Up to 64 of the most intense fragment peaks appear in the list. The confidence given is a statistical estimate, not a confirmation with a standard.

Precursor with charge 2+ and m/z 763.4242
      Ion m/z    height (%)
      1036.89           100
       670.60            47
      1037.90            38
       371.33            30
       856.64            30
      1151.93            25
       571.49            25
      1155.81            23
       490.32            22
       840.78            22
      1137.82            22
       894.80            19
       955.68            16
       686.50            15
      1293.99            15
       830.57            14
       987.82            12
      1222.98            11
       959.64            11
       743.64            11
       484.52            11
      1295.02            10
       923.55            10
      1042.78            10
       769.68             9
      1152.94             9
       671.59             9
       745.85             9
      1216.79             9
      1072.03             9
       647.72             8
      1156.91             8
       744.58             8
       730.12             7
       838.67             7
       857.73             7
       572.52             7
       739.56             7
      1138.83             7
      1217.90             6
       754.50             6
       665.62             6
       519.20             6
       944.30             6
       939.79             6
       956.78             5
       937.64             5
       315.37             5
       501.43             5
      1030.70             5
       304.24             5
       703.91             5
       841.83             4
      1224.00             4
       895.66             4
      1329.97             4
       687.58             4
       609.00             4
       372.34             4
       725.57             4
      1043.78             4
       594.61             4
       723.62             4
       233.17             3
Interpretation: TMAADPVAVVSIPVR
Match probability: 0.99
Modifications: none | Formula: C67H116N18O20S | Precursor error: +0.3 ppm | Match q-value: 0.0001 | Precursor neutral mass: 1524.834 Da
Peak assignments:
233.17 b2+
304.24 b3+
371.33 y3+
372.34 y3+ iso1
484.52 y4+
490.32 b5+
519.20 y10++
571.49 y5+
572.52 y5+ iso1
647.72 y13++
670.60 y6+
671.59 y6+ iso1
686.50 b7+
687.58 b7+ iso1
739.56 b8-H2O+
769.68 y7+
838.67 b9-H2O+
840.78 y8+
841.83 y8+ iso1
856.64 b9+
857.73 b9+ iso1
937.64 b10-H2O+
939.79 y9+
955.68 b10+
956.78 b10+ iso1
1036.89 y10+
1037.90 y10+ iso1
1042.78 b11+
1043.78 b11+ iso1
1137.82 b12-H2O+
1138.83 b12-H2O+ iso1
1151.93 y11+
1152.94 y11+ iso1
1155.81 b12+
1156.91 b12+ iso1
1222.98 y12+
1224.00 y12+ iso1
1293.99 y13+
1295.02 y13+ iso1

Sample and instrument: Source species: Selaginella moellendorffii. Conditions of this sample: run type: fraction series; material: green tissue; extract: native protein extract, size exclusion chromatography; fraction: SEC fraction 20. Digestion of the proteins employed trypsin. The data come from Orbitrap Fusion Lumos. Fragment tolerance: 0.5 m/z.